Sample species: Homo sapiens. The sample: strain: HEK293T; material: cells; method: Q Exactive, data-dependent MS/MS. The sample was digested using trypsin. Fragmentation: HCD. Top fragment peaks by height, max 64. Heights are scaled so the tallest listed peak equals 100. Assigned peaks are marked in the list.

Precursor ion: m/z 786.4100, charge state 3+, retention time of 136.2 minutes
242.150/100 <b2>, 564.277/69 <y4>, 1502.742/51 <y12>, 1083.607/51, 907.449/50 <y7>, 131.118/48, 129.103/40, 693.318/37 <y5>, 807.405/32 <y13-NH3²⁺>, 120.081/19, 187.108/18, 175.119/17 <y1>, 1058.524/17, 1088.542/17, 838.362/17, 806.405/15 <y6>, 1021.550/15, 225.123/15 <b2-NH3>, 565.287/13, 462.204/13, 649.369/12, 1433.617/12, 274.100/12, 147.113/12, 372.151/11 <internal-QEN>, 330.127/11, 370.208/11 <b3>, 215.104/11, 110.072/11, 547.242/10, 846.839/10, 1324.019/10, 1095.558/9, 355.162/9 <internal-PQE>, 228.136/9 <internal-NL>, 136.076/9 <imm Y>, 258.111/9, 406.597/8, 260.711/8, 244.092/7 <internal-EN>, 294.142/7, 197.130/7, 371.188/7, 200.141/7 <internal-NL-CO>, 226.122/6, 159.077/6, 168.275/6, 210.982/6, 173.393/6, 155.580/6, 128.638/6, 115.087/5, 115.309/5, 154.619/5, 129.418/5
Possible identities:
- LQQENLKPQEQLTLEPYER with an M+1 precursor - 65%
- LQQEN[+0.9840]LKPQEQLTLEPYER - 15%
- LQQ[+0.9840]ENLKPQEQLTLEPYER - 5%
Protein's organism: Homo sapiens | Neutral mass: 2356.208 Da (M+1 peak)